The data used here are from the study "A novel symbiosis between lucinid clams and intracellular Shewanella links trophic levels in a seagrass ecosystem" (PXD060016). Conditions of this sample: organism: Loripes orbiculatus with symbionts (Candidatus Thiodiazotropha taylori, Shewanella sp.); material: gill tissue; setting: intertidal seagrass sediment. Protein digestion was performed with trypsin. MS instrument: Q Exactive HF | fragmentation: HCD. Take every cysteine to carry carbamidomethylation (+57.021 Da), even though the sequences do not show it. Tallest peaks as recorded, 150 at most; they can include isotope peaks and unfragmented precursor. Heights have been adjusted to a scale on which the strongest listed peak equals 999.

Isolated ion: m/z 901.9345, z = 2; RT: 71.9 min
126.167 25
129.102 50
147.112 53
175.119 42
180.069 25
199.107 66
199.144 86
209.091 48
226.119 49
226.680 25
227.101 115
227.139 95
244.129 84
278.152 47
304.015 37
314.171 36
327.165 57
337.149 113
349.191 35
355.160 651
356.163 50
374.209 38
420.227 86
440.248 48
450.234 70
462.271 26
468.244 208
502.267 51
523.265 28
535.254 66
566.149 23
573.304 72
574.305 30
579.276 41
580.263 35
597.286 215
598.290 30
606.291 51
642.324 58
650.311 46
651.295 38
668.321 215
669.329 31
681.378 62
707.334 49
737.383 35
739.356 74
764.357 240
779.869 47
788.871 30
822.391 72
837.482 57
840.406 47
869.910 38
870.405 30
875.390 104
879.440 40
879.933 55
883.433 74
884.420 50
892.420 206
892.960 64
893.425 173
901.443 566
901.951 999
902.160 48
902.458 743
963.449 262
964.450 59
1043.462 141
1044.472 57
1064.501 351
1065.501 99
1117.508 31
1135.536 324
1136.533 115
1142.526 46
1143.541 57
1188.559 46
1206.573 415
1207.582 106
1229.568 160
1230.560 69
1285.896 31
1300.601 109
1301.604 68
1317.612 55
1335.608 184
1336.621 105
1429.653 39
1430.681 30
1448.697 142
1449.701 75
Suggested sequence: (+26)-EAQLEAATAQGTADAAMK
ID confidence: 75%
Measured neutral mass: 1801.854 Da
Annotation:
  129.102 y1-H2O
  147.112 y1
  199.107 a2
  209.091 b2-H2O
  226.119 internal AAT-H2O
  227.101 b2
  244.129 internal AAT
  278.152 y2
  314.171 internal LEA
  327.165 a3
  337.149 b3-H2O
  349.191 y3
  355.160 b3
  356.163 b3 isotope
  420.227 y4
  440.248 a4
  450.234 b4-H2O
  468.244 b4
  535.254 y5
  579.276 b5-H2O
  580.263 b5-NH3
  597.286 b5
  598.290 b5 isotope
  606.291 y6
  650.311 b6-H2O
  651.295 b6-NH3
  668.321 b6
  669.329 b6 isotope
  707.334 y7
  739.356 b7
  764.357 y8
  779.869 y16-H2O^2
  822.391 b8-H2O
  840.406 b8
  875.390 y9-NH3
  892.420 y9
  893.425 y9 isotope
  963.449 y10
  964.450 y10 isotope
  1064.501 y11
  1065.501 y11 isotope
  1135.536 y12
  1136.533 y12 isotope
  1188.559 y13-H2O
  1206.573 y13
  1207.582 y13 isotope
  1317.612 y14-H2O
  1335.608 y14
  1336.621 y14 isotope
  1430.681 y15-H2O
  1448.697 y15
  1449.701 y15 isotope